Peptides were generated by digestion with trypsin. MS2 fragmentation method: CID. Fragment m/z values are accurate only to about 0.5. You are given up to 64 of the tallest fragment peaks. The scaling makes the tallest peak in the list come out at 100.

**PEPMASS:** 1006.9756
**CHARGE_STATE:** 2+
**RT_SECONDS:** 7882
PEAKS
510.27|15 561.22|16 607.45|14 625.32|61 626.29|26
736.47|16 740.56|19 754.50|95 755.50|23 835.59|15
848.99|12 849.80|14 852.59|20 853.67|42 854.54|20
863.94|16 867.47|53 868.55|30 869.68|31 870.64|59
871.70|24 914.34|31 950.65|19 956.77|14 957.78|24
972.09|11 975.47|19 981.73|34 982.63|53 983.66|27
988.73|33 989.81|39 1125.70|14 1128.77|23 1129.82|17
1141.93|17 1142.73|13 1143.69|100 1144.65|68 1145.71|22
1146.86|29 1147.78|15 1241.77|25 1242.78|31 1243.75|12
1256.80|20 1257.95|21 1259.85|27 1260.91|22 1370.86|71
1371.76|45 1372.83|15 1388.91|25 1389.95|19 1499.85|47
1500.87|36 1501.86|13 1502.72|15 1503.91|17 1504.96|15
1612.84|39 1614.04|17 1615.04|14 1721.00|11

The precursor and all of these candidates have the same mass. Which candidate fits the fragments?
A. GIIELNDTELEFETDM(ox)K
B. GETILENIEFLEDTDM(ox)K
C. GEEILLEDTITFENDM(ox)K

Best fit: B
Tally of matched b and y ions: 3 for A, 15 for B and 3 for C.

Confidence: 0.99
Fragment ions:
y9 1143.69
y6 754.50
y11 1370.86
y9 iso1 1144.65
y5 625.32
b8 870.64
y7 867.47
b9-NH3 982.63
y12 1499.85
y11 iso1 1371.76
y13 1612.84
y12 iso1 1500.87
b9-H2O 981.73
b11-NH3 1242.78
y15++ 914.34
y7 iso1 868.55
b10 1146.86
b11 1259.85
b9-NH3 iso1 983.66
y5 iso1 626.29
b12 1388.91
b11-H2O 1241.77
b8 iso1 871.70
b10-H2O 1128.77
y6 iso1 755.50
b11 iso1 1260.91
b8-H2O 852.59
y10 1256.80
b7-NH3 740.56
b12 iso1 1389.95
b13 1503.91
b10-H2O iso1 1129.82
y13 iso1 1614.04
y6-H2O 736.47
b10 iso1 1147.78
y4 510.27
b13 iso1 1504.96
y9-H2O 1125.70
y5-H2O 607.45
b11-NH3 iso1 1243.75